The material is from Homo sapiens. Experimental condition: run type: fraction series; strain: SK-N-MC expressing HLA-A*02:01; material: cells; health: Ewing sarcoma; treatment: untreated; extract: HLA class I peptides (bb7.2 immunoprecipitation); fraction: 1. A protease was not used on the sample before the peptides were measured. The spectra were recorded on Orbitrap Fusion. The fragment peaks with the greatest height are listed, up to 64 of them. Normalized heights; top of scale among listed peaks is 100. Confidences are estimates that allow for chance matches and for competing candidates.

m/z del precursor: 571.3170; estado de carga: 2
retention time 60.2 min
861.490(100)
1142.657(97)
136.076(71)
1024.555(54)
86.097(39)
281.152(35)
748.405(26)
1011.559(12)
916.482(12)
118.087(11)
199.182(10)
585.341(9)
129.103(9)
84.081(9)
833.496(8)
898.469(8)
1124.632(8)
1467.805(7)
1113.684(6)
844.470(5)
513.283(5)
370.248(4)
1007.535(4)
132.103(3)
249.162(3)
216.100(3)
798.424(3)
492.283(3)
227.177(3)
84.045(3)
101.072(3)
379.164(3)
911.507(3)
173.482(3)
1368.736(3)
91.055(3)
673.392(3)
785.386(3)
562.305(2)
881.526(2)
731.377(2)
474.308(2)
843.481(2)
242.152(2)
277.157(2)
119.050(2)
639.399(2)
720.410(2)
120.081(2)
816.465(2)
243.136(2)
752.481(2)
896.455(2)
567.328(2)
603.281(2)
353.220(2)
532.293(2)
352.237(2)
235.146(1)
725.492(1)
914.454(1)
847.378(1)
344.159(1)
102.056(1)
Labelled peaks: 84.045 imm. Q-NH3, 84.081 imm. K-NH3, 86.097 imm. L/I, 101.072 imm. Q, 118.087 y1, 136.076 imm. Y, 216.100 internal QS, 242.152 internal LQ, 249.162 internal YL-CO, 277.157 internal YL, 281.152 y2, 344.159 internal QSQ, 352.237 b3-H2O, 353.220 b3-NH3, 370.248 b3, 379.164 internal SQY, 567.328 b5-H2O, 585.341 b5, 720.410 a6, 731.377 b6-NH3, 748.405 b6, 833.496 a7, 843.481 b7-H2O, 844.470 b7-NH3, 861.490 b7, 1007.535 b8-NH3, 1024.555 b8
Shortlist: {"KLQSQYLYV": "99%"}
Modified residues: none; Mass error: +1.3 ppm; Protein match: Nebulin (NEB, P20929); Organism: Homo sapiens
Likely interfering peptide: LLNEDGKQLL (2+), giving 132.103 y1, 227.177 b2, 673.392 y6, 898.469 b8, 916.482 y8, 1011.559 b9